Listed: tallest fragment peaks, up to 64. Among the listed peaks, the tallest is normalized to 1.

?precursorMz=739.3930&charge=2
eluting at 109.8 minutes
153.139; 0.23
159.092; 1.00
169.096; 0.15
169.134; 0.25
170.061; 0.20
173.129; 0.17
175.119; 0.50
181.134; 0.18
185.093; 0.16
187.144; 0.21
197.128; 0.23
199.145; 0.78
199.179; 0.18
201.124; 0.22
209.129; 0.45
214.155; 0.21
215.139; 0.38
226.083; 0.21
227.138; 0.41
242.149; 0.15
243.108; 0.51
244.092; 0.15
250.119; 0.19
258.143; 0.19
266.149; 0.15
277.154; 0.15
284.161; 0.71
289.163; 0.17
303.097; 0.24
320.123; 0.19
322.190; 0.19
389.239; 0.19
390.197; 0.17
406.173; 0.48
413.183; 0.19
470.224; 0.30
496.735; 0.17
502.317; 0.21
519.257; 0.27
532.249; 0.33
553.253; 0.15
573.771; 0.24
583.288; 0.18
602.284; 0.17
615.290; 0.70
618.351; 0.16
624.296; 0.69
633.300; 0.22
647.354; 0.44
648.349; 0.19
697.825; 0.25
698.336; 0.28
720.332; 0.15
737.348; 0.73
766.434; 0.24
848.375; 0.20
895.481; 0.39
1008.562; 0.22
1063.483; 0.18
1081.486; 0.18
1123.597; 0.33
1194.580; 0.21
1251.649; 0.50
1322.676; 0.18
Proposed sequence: [Acetyl]-LAGADIETYLLEK
ID confidence: 75%
Neutral mass: 1476.771 Da
What each peak is: a2 at 199.145 | b3 at 284.161 | y11 at 1251.649 | b2-H2O at 209.129 | b2 at 227.138 | y7 at 895.481 | y9 at 1123.597 | b5 at 470.224 | y6 at 766.434 | y8 at 1008.562 | y4 at 502.317 | y2-H2O at 258.143 | y3 at 389.239 | y12 at 1322.676 | b3-H2O at 266.149 | internal-GAD at 244.092

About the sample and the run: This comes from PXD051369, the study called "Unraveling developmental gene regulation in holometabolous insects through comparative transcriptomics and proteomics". The biological material was derived from Bombyx mori. Conditions of this sample: material: whole animal; time: egg, freshly laid (white); stage: egg. Enzymatic digestion was performed using trypsin. Acquired on Orbitrap Exploris 480 with HCD.